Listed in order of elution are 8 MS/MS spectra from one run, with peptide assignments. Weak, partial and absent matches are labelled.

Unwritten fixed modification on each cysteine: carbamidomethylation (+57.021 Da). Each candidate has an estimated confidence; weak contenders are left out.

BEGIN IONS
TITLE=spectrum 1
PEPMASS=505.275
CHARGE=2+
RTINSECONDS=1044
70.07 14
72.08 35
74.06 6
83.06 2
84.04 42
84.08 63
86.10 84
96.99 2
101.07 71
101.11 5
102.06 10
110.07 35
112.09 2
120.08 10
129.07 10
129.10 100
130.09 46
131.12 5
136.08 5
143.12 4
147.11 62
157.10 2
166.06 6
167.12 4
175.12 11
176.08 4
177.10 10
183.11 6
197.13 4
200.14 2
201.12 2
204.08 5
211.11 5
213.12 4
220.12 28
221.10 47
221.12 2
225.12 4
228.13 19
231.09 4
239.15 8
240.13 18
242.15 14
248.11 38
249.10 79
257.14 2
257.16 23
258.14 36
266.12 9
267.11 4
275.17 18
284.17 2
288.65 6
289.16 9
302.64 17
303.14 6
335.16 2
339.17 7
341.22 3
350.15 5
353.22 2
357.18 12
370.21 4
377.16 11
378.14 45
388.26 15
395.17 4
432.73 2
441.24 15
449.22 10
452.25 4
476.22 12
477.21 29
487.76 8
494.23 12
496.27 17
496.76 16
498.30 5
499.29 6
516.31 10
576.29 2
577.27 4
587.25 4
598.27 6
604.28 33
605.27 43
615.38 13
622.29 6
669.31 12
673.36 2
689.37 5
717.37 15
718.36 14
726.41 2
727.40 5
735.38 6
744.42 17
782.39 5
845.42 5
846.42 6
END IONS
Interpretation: QHEVQLQK [secure, 99%]
Chemical formula: C43H72N14O14
Taxon: Homo sapiens
Observed mass: 1008.535 Da
Peaks accounted for: y1+ (147.11), y2+ (275.17), y3+ (388.26), y4+ (516.31), y5+ (615.38), y6+ (744.42), y7++ (441.24), b2+ (266.12), b3+ (395.17), b4+ (494.23), b5+ (622.29), b6+ (735.38), y1-H2O+ (129.10), y1-NH3+ (130.09), y2-H2O+ (257.16), y2-NH3+ (258.14), y4-H2O+ (498.30), y4-NH3+ (499.29), y6-H2O+ (726.41), y6-NH3+ (727.40), y7-NH3++ (432.73), b2-H2O+ (248.11), b2-NH3+ (249.10), b3-H2O+ (377.16), b3-NH3+ (378.14), b4-H2O+ (476.22), b4-NH3+ (477.21), b5-H2O+ (604.28), b5-NH3+ (605.27), b5-H2O++ (302.64), b6-H2O+ (717.37), b6-NH3+ (718.36), b7-H2O+ (845.42), b7-NH3+ (846.42), a1+ (101.07), parent-H2O++ (496.27), parent-NH3++ (496.76), internal-VQ-CO (200.14), internal-VQ (228.13), internal-QL (242.15), internal-HE (267.11), internal-EVQ-H2O (339.17), internal-VQL (341.22), internal-EVQ (357.18), internal-QLQ (370.21), imm(V) (72.08), imm(E-H2O) (84.04), imm(K-NH3) (84.08), imm(L/I) (86.10), imm(K) (101.11), imm(E) (102.06), imm(H) (110.07)

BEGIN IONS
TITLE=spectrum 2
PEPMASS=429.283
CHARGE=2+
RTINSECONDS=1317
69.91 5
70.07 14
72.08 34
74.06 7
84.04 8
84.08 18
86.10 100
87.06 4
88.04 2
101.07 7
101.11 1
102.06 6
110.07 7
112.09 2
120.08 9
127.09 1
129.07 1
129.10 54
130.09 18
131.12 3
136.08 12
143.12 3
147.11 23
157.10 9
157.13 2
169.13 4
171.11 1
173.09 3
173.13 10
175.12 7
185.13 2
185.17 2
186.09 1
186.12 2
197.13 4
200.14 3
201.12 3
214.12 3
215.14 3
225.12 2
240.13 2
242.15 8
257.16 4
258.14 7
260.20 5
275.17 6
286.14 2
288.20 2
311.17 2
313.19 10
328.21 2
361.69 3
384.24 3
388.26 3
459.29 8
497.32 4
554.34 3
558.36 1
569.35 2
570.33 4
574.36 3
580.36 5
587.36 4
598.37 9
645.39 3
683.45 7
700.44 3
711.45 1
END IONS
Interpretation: KLAERLK [outside chance, 10%] or KIAERIK [outside chance, 10%]
Observed mass: 856.551 Da
Peaks accounted for for the leading candidate: y1+ (147.11), y2+ (260.20), b5+ (598.37), b6+ (711.45), y1-H2O+ (129.10), y1-NH3+ (130.09), b5-H2O+ (580.36), a1+ (101.11), a6+ (683.45), imm(E-H2O) (84.04), imm(K-NH3) (84.08), imm(L/I) (86.10), imm(E) (102.06), imm(R-NH3) (112.09)

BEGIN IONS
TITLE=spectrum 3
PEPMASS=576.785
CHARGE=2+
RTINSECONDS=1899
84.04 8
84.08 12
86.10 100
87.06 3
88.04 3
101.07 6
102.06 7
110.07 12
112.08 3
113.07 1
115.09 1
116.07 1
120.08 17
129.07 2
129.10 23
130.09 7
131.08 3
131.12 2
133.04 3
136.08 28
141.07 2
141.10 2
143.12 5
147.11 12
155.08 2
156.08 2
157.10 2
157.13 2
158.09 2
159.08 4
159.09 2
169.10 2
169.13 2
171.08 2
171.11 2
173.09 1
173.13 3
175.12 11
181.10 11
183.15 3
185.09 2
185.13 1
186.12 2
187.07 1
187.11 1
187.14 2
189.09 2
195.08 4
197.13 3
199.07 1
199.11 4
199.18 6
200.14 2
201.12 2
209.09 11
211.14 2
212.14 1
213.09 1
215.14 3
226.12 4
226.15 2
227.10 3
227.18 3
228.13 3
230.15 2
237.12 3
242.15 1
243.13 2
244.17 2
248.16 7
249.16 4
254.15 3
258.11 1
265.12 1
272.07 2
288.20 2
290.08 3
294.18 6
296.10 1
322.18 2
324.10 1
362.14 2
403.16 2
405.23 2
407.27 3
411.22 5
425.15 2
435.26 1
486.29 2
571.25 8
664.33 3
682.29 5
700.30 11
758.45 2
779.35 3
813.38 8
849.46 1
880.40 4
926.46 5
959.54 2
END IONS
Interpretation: EPLLECYTK [secure, 99%]
Chemical formula: C51H81N11O17S
Taxon: Homo sapiens
Observed mass: 1151.555 Da
Peaks accounted for: y1+ (147.11), y2+ (248.16), y3+ (411.22), y4+ (571.25), y5+ (700.30), y6+ (813.38), y7+ (926.46), b2+ (227.10), y1-H2O+ (129.10), y1-NH3+ (130.09), y2-H2O+ (230.15), y5-H2O+ (682.29), b2-H2O+ (209.09), b3-H2O+ (322.18), b4-H2O+ (435.26), a1+ (102.06), a2+ (199.11), internal-PL-CO (183.15), internal-LL-CO (199.18), internal-PL (211.14), internal-LE-CO (215.14), internal-LL (227.18), internal-YT-CO (237.12), internal-LE (243.13), internal-YT (265.12), internal-EC-H2O (272.07), internal-EC (290.08), internal-CY (324.10), internal-LEC (403.16), internal-CYT (425.15), imm(E-H2O) (84.04), imm(K-NH3) (84.08), imm(L/I) (86.10), imm(C(cam)) (133.04), imm(Y) (136.08)

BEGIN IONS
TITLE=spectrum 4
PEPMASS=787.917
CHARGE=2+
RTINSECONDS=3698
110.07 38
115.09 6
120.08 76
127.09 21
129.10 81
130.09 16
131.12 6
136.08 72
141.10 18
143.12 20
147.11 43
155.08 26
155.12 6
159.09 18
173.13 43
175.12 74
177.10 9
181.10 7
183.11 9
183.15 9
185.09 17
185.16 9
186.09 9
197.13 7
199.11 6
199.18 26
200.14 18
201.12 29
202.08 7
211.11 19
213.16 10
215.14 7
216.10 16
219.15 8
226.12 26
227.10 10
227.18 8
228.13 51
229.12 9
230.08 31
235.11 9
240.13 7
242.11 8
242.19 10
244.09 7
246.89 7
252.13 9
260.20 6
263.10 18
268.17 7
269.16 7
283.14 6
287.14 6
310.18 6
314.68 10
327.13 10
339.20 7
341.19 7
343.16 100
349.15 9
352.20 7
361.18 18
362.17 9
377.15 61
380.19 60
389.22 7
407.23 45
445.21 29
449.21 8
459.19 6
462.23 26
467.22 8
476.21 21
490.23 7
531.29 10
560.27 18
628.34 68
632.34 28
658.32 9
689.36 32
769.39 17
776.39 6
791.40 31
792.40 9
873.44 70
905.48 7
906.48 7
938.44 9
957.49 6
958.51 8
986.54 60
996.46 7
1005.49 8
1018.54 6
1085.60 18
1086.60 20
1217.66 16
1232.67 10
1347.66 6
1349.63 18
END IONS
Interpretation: INDFVLSPGPQPYK [secure, 99%]
Chemical formula: C74H111N17O21
Taxon: Homo sapiens
Observed mass: 1573.819 Da
Peaks accounted for: y1+ (147.11), y2+ (310.18), y3+ (407.23), y5+ (632.34), y6+ (689.36), y8+ (873.44), y9+ (986.54), y10+ (1085.60), y11+ (1232.67), b2+ (228.13), b3+ (343.16), b4+ (490.23), y1-H2O+ (129.10), y1-NH3+ (130.09), y3-H2O+ (389.22), y7-NH3+ (769.39), b2-NH3+ (211.11), a2+ (200.14), a4+ (462.23), internal-SPG (242.11), internal-PGP (252.13), internal-GPQ (283.14), internal-DFV (362.17), internal-NDF (377.15), internal-PGPQ (380.19), internal-NDFV (476.21), imm(F) (120.08), imm(Y) (136.08), y10+ isotope (1086.60)

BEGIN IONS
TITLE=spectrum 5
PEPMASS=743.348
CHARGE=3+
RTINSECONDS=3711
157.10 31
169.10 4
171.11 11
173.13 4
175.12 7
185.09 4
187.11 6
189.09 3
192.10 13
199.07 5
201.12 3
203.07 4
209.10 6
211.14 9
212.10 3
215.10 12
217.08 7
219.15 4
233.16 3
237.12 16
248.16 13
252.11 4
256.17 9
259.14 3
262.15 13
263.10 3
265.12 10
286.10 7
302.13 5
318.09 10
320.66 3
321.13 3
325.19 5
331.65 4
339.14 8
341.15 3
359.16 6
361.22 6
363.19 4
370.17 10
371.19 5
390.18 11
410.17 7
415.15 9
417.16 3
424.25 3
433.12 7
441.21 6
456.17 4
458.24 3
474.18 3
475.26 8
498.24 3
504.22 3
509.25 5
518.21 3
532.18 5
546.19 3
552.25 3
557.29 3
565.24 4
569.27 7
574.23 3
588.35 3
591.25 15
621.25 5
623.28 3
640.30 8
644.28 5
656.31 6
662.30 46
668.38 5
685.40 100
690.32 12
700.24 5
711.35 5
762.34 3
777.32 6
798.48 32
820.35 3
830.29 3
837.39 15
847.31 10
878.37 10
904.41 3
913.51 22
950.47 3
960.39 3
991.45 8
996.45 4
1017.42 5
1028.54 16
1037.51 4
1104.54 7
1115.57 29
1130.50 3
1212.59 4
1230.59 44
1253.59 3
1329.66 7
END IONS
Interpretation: YTPSGQAGAAASESLFVSNHAY [probable, 90%]
Chemical formula: C98H142N26O34
Taxon: Homo sapiens
Observed mass: 2227.022 Da
Peaks accounted for: y3+ (390.18), y4+ (504.22), y5+ (591.25), y6+ (690.32), y7+ (837.39), y8+ (950.47), y9+ (1037.51), y11+ (1253.59), b2+ (265.12), b8+ (762.34), b10+ (904.41), y5-NH3+ (574.23), a2+ (237.12)

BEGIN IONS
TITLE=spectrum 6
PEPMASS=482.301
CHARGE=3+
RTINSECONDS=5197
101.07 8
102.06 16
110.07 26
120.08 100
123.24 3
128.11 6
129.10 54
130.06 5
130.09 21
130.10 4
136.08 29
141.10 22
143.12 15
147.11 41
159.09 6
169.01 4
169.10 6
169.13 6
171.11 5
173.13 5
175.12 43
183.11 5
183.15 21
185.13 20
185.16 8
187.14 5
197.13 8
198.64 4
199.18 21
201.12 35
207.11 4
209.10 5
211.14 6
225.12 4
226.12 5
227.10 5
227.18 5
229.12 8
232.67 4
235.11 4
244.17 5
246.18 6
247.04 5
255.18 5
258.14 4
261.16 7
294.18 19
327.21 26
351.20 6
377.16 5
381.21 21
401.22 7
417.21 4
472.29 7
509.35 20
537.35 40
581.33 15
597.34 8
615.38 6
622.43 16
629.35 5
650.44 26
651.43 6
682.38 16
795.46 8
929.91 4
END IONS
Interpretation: GRIPLLLTSLSFK [secure, 99%]
Chemical formula: C68H117N17O17
Taxon: Homo sapiens
Observed mass: 1443.881 Da
Peaks accounted for: y1+ (147.11), y2+ (294.18), y3+ (381.21), y5+ (581.33), y6+ (682.38), y7+ (795.46), b3+ (327.21), b5+ (537.35), b6+ (650.44), y1-H2O+ (129.10), y1-NH3+ (130.09), a5+ (509.35), a6+ (622.43), imm(F) (120.08)

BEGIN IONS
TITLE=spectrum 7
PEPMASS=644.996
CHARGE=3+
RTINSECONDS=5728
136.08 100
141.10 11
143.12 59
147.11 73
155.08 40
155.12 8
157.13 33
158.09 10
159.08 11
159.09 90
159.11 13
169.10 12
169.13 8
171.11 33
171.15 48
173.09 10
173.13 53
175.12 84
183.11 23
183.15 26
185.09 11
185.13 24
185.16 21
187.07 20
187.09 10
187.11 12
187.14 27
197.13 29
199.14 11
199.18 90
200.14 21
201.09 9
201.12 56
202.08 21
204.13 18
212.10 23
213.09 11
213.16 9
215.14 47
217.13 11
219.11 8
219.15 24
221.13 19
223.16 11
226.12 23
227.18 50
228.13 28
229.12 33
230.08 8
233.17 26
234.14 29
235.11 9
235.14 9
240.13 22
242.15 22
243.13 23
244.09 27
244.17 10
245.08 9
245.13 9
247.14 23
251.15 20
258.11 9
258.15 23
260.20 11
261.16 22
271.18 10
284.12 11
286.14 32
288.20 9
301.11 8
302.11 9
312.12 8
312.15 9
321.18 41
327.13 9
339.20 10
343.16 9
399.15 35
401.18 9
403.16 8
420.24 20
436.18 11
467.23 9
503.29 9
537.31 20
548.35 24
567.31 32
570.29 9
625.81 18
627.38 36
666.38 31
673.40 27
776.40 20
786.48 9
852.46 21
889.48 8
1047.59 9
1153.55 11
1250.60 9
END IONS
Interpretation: VVADGAGLPGEDWVFVSSK [secure, 99%]
Chemical formula: C88H133N21O28
Taxon: Homo sapiens
Observed mass: 1931.966 Da
Peaks accounted for: y1+ (147.11), y2+ (234.14), y3+ (321.18), y4+ (420.24), y5+ (567.31), y6+ (666.38), y7+ (852.46), y10+ (1153.55), y11+ (1250.60), y11++ (625.81), b2+ (199.14), b7+ (570.29), a2+ (171.15), imm(W) (159.09)

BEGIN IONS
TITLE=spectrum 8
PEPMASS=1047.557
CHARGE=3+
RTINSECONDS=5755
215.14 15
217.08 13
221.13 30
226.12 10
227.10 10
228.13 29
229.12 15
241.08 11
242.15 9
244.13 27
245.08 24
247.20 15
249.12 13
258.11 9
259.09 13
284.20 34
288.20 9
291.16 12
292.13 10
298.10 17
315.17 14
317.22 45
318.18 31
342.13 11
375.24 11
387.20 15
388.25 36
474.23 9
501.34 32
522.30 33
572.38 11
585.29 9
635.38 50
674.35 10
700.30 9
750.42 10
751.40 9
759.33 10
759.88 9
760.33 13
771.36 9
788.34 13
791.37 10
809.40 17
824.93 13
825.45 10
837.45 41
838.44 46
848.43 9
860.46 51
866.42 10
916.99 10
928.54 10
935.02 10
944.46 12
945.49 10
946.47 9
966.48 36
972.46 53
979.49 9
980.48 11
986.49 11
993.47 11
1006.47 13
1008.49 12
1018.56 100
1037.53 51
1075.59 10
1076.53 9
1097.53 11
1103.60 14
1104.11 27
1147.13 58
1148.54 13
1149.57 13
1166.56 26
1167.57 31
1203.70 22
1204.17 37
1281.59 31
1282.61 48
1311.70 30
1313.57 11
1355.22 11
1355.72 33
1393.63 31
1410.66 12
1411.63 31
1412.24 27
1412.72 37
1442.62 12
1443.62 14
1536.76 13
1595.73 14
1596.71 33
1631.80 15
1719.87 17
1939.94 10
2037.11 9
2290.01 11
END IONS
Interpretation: GFLNSSELSGLPAGPDREGSLKDQLALAIGK [probable, 90%]
Chemical formula: C137H226N38O46
Taxon: Homo sapiens
Observed mass: 3139.649 Da
Peaks accounted for: y3+ (317.22), y4+ (388.25), y5+ (501.34), y6+ (572.38), y9+ (928.54), y20++ (1018.56), y22++ (1103.60), y23++ (1147.13), y26++ (1311.70), y27++ (1355.22), y28++ (1412.24), b3+ (318.18), b28++ (1412.72), internal-PAG (226.12), internal-AIG (242.15), internal-LNS (315.17), y22++ isotope (1104.11), y27++ isotope (1355.72)
Probably mixed in: ALVLDCHYPEDEVGQEDEAESDIFSIR/3 at m/z 1046.14, with b3+ (284.20), y2+ (288.20), y3+ (375.24), y4+ (522.30), y5+ (635.38), y6+ (750.42), b7+ (809.40), y7+ (837.45), y8+ (966.48), b8+ (972.46), y10+ (1166.56), y11+ (1281.59), b11+ (1313.57), b12+ (1442.62)

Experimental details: Origin (species): Homo sapiens. Cells lysed in urea/thiourea/CHAPS buffer, proteins stacked in acrylamide gel, in-gel trypsin digestion; label-free LC-MS on Ultimate 3000 RSLC with 2 h gradient and Q Exactive Plus, data-dependent top10; MaxQuant LFQ. Conditions of this sample: strain: UM-UC-3; material: cultured cells; genotype: HDAC5 overexpression (lentiviral); health: urothelial carcinoma; medium: DMEM GlutaMAX with 10% fetal calf serum. Protease used: trypsin. These are HCD spectra.